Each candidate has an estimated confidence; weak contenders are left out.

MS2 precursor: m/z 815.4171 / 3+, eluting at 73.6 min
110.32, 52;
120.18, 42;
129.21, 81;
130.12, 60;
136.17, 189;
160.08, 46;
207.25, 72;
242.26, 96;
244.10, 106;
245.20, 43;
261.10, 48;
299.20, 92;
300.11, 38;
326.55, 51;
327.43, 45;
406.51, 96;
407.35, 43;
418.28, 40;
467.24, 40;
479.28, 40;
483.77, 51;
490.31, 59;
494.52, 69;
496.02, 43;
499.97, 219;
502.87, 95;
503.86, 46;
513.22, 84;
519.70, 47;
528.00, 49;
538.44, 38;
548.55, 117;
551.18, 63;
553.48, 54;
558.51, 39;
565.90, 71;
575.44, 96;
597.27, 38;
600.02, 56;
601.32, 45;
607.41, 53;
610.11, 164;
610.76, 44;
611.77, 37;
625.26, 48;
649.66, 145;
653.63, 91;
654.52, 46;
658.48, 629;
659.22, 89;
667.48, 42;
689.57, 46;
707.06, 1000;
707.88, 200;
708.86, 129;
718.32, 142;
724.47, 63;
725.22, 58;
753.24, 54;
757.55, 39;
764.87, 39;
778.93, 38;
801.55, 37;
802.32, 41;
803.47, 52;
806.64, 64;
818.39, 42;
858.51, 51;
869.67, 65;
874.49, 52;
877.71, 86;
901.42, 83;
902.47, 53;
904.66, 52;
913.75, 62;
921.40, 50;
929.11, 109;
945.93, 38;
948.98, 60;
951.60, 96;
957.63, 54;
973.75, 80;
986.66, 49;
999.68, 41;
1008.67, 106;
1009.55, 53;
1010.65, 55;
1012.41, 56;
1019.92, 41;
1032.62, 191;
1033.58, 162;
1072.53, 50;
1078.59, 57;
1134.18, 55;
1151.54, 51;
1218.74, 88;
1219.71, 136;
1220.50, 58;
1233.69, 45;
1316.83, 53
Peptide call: YYPGHVIAMPPPLSDGQLTYPK - high
Precursor error: +2.0 ppm
Cleavages seen: 7 of 21
Order not fixed by the main ion series: Y1-A8, P12-L13, S14-D15, G16-Y20, P21-K22
Assignments:
y1-H2O 129.21
Imm-Y 136.17
y2 244.10
a2 299.20
y4-H2O 490.31
y11²⁺ 610.11
y12-H2O²⁺ or y18-H2O³⁺ 649.66
b12-H2O²⁺ 653.63
y12²⁺ 658.48
y13²⁺ or y20³⁺ 707.06
y7 806.64
b8 901.42
b8 iso1 902.47
y18-H2O²⁺ 973.75
y9 1008.67
y9 iso1 1009.55
b9 1032.62
y11 1218.74

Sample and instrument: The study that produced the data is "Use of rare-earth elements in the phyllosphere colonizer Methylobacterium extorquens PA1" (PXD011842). The biological material was derived from Methylorubrum extorquens PA1. Recorded for this sample: strain: PA1; material: bacterial cells. The sample was digested using trypsin. Recorded with HCD fragmentation (instrument: Orbitrap Fusion). The fragment scans are low resolution (about ±0.5 m/z).